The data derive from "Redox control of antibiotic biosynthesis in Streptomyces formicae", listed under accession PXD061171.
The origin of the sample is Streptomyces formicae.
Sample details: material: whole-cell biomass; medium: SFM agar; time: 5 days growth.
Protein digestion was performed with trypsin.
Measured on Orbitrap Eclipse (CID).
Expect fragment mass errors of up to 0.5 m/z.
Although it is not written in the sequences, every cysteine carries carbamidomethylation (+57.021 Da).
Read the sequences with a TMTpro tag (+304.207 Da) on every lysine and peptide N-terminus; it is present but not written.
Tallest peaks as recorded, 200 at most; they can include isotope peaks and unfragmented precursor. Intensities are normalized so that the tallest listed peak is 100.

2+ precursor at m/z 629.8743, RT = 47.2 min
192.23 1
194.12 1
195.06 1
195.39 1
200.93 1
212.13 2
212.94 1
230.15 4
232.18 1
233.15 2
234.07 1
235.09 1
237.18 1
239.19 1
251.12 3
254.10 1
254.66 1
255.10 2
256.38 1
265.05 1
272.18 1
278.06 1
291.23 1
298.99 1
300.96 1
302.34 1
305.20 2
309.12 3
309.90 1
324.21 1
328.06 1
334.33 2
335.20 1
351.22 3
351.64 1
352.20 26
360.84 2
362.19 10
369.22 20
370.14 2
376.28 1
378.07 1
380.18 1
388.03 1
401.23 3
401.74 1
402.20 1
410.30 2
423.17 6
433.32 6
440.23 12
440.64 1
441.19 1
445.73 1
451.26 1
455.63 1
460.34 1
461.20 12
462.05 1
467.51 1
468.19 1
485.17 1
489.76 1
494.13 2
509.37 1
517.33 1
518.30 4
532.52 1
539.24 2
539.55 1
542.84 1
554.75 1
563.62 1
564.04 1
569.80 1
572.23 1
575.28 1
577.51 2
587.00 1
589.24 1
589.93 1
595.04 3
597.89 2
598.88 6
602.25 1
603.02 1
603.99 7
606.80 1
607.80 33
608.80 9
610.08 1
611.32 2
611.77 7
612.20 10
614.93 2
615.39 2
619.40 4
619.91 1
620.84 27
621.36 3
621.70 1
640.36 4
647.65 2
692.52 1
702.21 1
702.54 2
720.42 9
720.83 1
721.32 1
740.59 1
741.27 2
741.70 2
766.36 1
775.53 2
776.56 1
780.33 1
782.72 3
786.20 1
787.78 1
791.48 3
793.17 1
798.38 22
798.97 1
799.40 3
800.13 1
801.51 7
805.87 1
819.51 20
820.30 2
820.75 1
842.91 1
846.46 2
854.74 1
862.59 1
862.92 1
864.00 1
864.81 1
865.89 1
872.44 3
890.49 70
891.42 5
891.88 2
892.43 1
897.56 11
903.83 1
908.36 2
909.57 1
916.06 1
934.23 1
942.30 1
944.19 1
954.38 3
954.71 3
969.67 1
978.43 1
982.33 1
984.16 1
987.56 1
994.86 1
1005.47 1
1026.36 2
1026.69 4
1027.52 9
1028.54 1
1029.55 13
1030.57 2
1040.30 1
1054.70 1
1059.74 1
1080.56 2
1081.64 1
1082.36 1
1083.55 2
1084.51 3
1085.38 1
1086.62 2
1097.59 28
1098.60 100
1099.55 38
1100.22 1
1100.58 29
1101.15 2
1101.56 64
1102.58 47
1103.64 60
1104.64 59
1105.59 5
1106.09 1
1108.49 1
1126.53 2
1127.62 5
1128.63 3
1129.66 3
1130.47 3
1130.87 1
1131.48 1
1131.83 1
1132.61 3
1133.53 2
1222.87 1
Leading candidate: GVGTTVAPPR, confident, 99%
Formula: C49[13C]7H96N14[15N]2O16
Share of listed intensity explained: 30%
Cleavages seen: 8 of 9
Neutral mass: 1257.734 Da
Residues whose order the peaks leave open: none
Fragment assignments: 890.49 = b7, 620.84 = precursor-18^2+, 352.20 = y3-17, 798.38 = y8, 369.22 = y3, 819.51 = b6, 461.20 = b2, 440.23 = y4, 897.56 = y9, 362.19 = b1, 720.42 = b5, 801.51 = b6-18, 433.32 = a2, 423.17 = y4-17, 891.42 = b7 M+1, 619.40 = b4, 518.30 = b3, 640.36 = y6, 351.22 = y3-18, 872.44 = b7-18, 791.48 = a6, 1084.51 = b9, 255.10 = y2-17, 334.33 = a1, 539.24 = y5, 370.14 = y3 M+1, 462.05 = b2 M+1, 1085.38 = b9 M+1